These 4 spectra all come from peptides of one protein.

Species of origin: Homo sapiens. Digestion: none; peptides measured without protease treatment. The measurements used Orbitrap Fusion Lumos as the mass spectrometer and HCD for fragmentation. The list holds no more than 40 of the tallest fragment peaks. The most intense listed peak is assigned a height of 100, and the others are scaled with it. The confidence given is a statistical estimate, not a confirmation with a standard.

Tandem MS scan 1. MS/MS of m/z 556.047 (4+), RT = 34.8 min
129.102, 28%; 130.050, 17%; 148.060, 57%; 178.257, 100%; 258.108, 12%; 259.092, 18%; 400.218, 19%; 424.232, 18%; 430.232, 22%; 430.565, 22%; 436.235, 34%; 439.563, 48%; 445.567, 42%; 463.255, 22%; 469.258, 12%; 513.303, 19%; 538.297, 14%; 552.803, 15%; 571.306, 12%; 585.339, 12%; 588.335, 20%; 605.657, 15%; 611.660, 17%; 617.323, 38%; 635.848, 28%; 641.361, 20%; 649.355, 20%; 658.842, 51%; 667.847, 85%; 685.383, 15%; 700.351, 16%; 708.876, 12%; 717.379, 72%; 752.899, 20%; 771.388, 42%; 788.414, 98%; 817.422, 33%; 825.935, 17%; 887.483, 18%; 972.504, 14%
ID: VSRKNPKFM(+15.99)ETVAEKALQE
Match confidence: confident
Interpreted peaks:
129.102, 28% "none"; 130.050, 17% "y1-H2O"; 148.060, 57% "y1"; 178.257, 100% "none"; 258.108, 12% "y2-H2O"; 259.092, 18% "y2-NH3"; 400.218, 19% "internal AEKA"; 424.232, 18% "none"; 430.232, 22% "none"; 430.565, 22% "none"; 436.235, 34% "none"; 439.563, 48% "none"; 445.567, 42% "b11+++"; 463.255, 22% "none"; 469.258, 12% "none"; 513.303, 19% "none"; 538.297, 14% "none"; 552.803, 15% "b9++"; 571.306, 12% "y5-NH3"; 585.339, 12% "none"; 588.335, 20% "y5"; 605.657, 15% "none"; 611.660, 17% "b16+++"; 617.323, 38% "b10++"; 635.848, 28% "none"; 641.361, 20% "none"; 649.355, 20% "b17+++"; 658.842, 51% "b11-H2O++"; 667.847, 85% "b11++"; 685.383, 15% "none"; 700.351, 16% "y6-NH3"; 708.876, 12% "none"; 717.379, 72% "y6"; 752.899, 20% "b13++"; 771.388, 42% "y7-NH3"; 788.414, 98% "y7"; 817.422, 33% "b14++"; 825.935, 17% "none"; 887.483, 18% "y8"; 972.504, 14% "none"

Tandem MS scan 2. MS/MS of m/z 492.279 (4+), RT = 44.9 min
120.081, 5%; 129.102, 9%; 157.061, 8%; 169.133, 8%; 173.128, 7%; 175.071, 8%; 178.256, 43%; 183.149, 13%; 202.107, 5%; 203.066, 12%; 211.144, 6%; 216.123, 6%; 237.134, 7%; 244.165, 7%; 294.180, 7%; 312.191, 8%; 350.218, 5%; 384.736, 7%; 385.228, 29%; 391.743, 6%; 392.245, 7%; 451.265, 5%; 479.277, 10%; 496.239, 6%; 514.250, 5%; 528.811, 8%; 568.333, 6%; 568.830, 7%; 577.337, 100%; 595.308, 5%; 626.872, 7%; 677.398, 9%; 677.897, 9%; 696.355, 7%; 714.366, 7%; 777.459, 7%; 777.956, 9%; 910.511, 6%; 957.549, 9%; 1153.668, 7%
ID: SDPITVTVPVEVSRKNPK
Match confidence: confident
Interpreted peaks:
120.081, 5% "none"; 129.102, 9% "y1-H2O"; 157.061, 8% "none"; 169.133, 8% "none"; 173.128, 7% "none"; 175.071, 8% "a2"; 178.256, 43% "none"; 183.149, 13% "internal PI-CO"; 202.107, 5% "none"; 203.066, 12% "b2"; 211.144, 6% "internal PI"; 216.123, 6% "none"; 237.134, 7% "none"; 244.165, 7% "y2"; 294.180, 7% "internal PIT-H2O"; 312.191, 8% "internal PIT"; 350.218, 5% "none"; 384.736, 7% "none"; 385.228, 29% "y10+++"; 391.743, 6% "none"; 392.245, 7% "none"; 451.265, 5% "none"; 479.277, 10% "y8++"; 496.239, 6% "b5-H2O"; 514.250, 5% "b5"; 528.811, 8% "y9++"; 568.333, 6% "y10-H2O++"; 568.830, 7% "y10-NH3++"; 577.337, 100% "y10++"; 595.308, 5% "b6-H2O"; 626.872, 7% "y11++"; 677.398, 9% "y12++"; 677.897, 9% "y12++ M+1"; 696.355, 7% "b7-H2O"; 714.366, 7% "b7"; 777.459, 7% "y14++"; 777.956, 9% "y14++ M+1"; 910.511, 6% "none"; 957.549, 9% "y8"; 1153.668, 7% "y10"

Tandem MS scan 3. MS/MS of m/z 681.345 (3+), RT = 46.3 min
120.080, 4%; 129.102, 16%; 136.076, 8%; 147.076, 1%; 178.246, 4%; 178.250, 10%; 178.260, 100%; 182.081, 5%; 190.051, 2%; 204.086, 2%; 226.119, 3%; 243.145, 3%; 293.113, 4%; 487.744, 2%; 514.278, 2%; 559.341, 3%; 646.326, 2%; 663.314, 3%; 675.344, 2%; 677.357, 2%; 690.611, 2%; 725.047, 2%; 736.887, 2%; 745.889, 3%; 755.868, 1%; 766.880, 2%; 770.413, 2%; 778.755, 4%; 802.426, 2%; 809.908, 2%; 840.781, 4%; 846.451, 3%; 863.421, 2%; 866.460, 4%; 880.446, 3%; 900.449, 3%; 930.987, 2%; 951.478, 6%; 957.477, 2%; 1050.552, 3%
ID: KNPKFM(+15.99)ETVAEKALQEY
Match confidence: confident
Interpreted peaks:
120.080, 4% "imm. F"; 129.102, 16% "none"; 136.076, 8% "imm. Y"; 147.076, 1% "none"; 178.246, 4% "none"; 178.250, 10% "none"; 178.260, 100% "none"; 182.081, 5% "y1"; 190.051, 2% "none"; 204.086, 2% "none"; 226.119, 3% "b2-NH3"; 243.145, 3% "b2"; 293.113, 4% "y2-H2O"; 487.744, 2% "b8-H2O++"; 514.278, 2% "none"; 559.341, 3% "none"; 646.326, 2% "b11++"; 663.314, 3% "none"; 675.344, 2% "p-H2O+++"; 677.357, 2% "none"; 690.611, 2% "none"; 725.047, 2% "none"; 736.887, 2% "b13-H2O++"; 745.889, 3% "b13++"; 755.868, 1% "none"; 766.880, 2% "none"; 770.413, 2% "none"; 778.755, 4% "none"; 802.426, 2% "b14++"; 809.908, 2% "none"; 840.781, 4% "none"; 846.451, 3% "none"; 863.421, 2% "y7-NH3"; 866.460, 4% "b15++"; 880.446, 3% "y7"; 900.449, 3% "y15++"; 930.987, 2% "b16++"; 951.478, 6% "y8"; 957.477, 2% "y16++"; 1050.552, 3% "y9"

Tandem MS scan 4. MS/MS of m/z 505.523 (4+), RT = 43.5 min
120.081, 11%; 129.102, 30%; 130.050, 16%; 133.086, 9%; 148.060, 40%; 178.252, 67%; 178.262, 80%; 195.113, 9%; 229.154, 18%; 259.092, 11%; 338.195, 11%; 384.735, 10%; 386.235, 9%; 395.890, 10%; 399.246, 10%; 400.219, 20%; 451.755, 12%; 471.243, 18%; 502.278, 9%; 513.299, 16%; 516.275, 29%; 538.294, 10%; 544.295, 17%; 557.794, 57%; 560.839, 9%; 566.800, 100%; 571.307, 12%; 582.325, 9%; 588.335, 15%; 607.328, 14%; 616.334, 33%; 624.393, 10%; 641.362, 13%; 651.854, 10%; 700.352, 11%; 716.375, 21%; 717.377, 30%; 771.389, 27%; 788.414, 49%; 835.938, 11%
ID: RKNPKFMETVAEKALQE
Match confidence: confident
Interpreted peaks:
120.081, 11% "imm. F"; 129.102, 30% "none"; 130.050, 16% "y1-H2O"; 133.086, 9% "none"; 148.060, 40% "y1"; 178.252, 67% "none"; 178.262, 80% "none"; 195.113, 9% "none"; 229.154, 18% "none"; 259.092, 11% "y2-NH3"; 338.195, 11% "none"; 384.735, 10% "none"; 386.235, 9% "b6++"; 395.890, 10% "none"; 399.246, 10% "b3"; 400.219, 20% "internal AEKA"; 451.755, 12% "b7++"; 471.243, 18% "none"; 502.278, 9% "none"; 513.299, 16% "none"; 516.275, 29% "b8++"; 538.294, 10% "none"; 544.295, 17% "b14+++"; 557.794, 57% "b9-H2O++"; 560.839, 9% "none"; 566.800, 100% "b9++"; 571.307, 12% "y5-NH3"; 582.325, 9% "none"; 588.335, 15% "y5"; 607.328, 14% "b10-H2O++"; 616.334, 33% "b10++"; 624.393, 10% "b5"; 641.362, 13% "none"; 651.854, 10% "b11++"; 700.352, 11% "y6-NH3"; 716.375, 21% "b12++"; 717.377, 30% "y6"; 771.389, 27% "y7-NH3"; 788.414, 49% "y7"; 835.938, 11% "none"

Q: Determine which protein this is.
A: Clusterin (CLU, P10909).

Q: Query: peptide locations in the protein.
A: SDPITVTVPVEVSRKNPK (412-429), VSRKNPKFMETVAEKALQE (423-441), RKNPKFMETVAEKALQE (425-441), KNPKFMETVAEKALQEY (426-442).

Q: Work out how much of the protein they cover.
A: A total of 31 of 449 residues (7%).